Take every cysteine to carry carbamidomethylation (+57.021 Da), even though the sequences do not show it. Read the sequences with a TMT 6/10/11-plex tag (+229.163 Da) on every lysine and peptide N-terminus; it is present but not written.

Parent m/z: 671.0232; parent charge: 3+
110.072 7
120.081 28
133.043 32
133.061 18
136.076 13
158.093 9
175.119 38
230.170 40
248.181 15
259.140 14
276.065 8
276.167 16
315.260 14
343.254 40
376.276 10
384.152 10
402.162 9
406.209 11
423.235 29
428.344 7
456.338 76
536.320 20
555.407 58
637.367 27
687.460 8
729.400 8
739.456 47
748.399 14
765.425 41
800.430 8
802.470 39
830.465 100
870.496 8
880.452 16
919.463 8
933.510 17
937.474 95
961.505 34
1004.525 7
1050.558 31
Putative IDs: {"LLVDCMLGDQTLFTR": "99%"}
Precursor mass error: -0.2 ppm | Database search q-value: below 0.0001 | Species: Synechococcus elongatus | Stretches of unproven order: D4-C5
Annotation: y_1 +R 175.119, y_2 +T 276.167, y_3 +F 423.235, y_4 +L 536.320, y_5 +T 637.367, y_6 +Q 765.425, y_7 +D 880.452, y_8 +G 937.474, y_9 +L 1050.558, b_1 +L 343.254, b_2 +L 456.338, b_3 +V 555.407, b_5 +DC 830.465, b_6 +M 961.505, y_1-NH3 158.093, y_2-NH3 259.140, y_3-NH3 406.209, y_6-NH3 748.399, y_8-H2O 919.463, a_1 315.260, a_2 428.344, a_5 802.470, a_6 933.510, internal-DC 276.065, internal-GDQT 402.162, imm F 120.081, imm C(cam) 133.043, whole tag 230.170

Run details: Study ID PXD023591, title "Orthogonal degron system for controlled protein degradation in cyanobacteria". Taxon: Synechococcus elongatus PCC 7942 = FACHB-805. Recorded for this sample: strain: PCC 7942; method: TMT labelling, nanoLC-MS/MS Q Exactive HF-X, HCD DDA; mixed conditions: uninduced, 2 h induced, 4 h induced degron system (3 replicates each). Enzymatic digestion was performed using trypsin.